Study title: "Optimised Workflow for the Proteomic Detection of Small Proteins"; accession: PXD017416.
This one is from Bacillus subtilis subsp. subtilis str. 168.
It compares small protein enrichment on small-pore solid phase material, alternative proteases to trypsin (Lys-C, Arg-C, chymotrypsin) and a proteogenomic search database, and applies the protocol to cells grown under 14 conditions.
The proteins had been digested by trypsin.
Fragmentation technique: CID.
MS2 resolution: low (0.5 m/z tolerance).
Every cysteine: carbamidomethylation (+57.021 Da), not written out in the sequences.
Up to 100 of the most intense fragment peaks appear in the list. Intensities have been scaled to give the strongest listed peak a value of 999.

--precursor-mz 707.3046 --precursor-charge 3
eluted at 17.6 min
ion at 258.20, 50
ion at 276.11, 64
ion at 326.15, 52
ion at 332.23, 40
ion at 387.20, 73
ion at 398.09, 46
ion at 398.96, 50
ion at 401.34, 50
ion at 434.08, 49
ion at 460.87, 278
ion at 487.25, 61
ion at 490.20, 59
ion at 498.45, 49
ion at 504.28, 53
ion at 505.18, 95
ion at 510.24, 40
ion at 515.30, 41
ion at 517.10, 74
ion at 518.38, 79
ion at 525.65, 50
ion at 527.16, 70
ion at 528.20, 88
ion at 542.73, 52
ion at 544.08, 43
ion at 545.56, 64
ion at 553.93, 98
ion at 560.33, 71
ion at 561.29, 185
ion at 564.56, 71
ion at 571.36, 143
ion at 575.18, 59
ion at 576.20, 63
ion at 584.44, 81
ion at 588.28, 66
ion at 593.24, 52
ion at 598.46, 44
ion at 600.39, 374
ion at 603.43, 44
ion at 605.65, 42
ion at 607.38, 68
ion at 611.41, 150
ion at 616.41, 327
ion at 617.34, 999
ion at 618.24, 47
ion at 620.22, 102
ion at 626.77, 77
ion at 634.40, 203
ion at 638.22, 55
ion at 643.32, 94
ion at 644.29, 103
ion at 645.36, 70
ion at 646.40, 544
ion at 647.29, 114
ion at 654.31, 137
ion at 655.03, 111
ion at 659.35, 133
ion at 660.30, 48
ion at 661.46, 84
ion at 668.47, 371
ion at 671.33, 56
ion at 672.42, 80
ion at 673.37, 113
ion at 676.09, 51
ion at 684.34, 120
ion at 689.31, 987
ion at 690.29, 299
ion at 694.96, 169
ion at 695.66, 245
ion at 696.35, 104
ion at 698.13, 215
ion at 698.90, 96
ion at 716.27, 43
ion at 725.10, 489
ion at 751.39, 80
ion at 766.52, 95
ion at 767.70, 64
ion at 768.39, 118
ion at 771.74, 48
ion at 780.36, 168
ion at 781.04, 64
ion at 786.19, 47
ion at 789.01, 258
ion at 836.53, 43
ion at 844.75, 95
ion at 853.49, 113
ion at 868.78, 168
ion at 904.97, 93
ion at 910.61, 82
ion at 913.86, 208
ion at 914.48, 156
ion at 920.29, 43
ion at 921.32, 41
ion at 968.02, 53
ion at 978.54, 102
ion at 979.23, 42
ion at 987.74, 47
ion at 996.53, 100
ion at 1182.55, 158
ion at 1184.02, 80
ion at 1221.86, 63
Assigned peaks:
276.11  y2
398.09  b4-NH3
460.87  y8++
515.30  y4-H2O
518.38  y9++
527.16  b5-NH3
544.08  b5
553.93  y10++
600.39  b11++
611.41  y11++
643.32  y5-H2O
654.31  b6-H2O
661.46  y5
668.47  y12++
725.10  y13++
768.39  b7-NH3
789.01  y14++
853.49  y15++
910.61  y16++
913.86  b17-H2O++
920.29  y8
968.02  y17++
978.54  b18-H2O++
996.53  y18++
Assignment: QGDNEQLNDADSGDQKEEK - 99%
Modifications: none; Error: -0.8 ppm; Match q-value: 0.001; Source protein: Anti-sigma-I factor RsgI (rsgI, O31655); Residues: 261-279; Protein's organism: Bacillus subtilis; Precursor neutral mass: 2118.892 Da